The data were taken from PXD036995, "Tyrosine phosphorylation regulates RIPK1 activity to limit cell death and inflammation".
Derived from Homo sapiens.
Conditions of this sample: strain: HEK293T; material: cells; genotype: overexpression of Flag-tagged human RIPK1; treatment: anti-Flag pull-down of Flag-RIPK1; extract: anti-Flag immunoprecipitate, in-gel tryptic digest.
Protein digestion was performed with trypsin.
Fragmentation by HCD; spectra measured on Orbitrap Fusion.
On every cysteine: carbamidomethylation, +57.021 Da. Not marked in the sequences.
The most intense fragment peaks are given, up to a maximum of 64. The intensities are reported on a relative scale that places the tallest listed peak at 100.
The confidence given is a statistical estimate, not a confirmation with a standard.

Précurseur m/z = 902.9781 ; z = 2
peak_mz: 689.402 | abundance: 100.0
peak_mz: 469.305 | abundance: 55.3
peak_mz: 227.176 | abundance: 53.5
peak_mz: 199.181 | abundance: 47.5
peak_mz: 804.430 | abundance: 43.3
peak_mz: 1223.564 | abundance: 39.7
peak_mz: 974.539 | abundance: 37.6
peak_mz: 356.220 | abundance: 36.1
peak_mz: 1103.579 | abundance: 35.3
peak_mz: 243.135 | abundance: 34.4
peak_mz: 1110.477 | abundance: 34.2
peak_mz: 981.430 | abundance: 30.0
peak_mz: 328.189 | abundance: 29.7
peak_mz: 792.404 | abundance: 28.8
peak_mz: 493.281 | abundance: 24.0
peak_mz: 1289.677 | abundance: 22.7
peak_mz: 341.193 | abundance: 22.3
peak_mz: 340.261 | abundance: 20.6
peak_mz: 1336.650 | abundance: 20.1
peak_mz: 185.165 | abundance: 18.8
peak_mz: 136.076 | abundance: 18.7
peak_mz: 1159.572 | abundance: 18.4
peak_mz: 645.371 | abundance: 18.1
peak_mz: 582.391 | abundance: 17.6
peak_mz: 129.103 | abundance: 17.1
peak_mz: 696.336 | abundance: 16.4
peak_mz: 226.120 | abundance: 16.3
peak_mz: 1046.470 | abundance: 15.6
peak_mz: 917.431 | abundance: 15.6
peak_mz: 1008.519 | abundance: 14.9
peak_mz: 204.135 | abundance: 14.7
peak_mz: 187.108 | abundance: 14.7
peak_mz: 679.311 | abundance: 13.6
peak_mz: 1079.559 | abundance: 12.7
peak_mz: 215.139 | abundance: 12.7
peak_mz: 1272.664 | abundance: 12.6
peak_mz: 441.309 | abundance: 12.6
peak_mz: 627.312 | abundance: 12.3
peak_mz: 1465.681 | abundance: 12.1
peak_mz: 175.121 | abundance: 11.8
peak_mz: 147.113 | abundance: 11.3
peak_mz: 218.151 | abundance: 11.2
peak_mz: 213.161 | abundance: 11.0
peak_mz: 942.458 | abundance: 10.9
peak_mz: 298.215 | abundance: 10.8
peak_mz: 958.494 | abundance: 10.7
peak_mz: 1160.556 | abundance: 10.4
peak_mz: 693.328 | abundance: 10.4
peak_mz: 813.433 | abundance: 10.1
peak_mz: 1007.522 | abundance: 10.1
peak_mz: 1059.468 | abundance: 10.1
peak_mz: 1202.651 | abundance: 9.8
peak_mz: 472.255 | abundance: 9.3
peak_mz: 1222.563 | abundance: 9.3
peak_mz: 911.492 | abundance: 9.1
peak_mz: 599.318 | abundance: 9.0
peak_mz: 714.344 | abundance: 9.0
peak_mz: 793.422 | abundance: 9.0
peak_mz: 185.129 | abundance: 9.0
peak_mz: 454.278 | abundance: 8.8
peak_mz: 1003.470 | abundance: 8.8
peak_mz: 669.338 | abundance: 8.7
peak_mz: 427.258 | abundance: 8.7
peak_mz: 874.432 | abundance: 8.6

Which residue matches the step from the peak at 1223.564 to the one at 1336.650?
The match is leucine or isoleucine (L/I): gap 113.086, residue mass 113.084.

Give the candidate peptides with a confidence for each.
IILEIIEGM(ox)CYLHGK (prob. 0.99)

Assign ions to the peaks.
147.113 y(1); 204.135 y(2); 341.193 y(3); 454.278 y(4); 981.430 y(8); 1110.477 y(9); 1223.564 y(10); 1336.650 y(11); 1465.681 y(12); 227.176 b(2); 340.261 b(3); 469.305 b(4); 582.391 b(5); 129.103 y(1)-H2O; 187.108 y(2)-NH3; 917.431 y(8)-CH4SO; 792.404 b(13)-H2O²⁺; 199.181 a(2); 441.309 a(4); 356.220 internal ILE; 136.076 imm(Y)
Probable co-eluting peptide: VIDVFAM(ox)PQSGTGVSVEAVDPVFQAK [z=3] - 213.161 b(2); 218.151 y(2); 328.189 b(3); 427.258 b(4); 493.281 y(4); 689.402 y(6); 804.430 y(7); 974.539 y(9); 1103.579 y(10); 1202.651 y(11); 1289.677 y(12)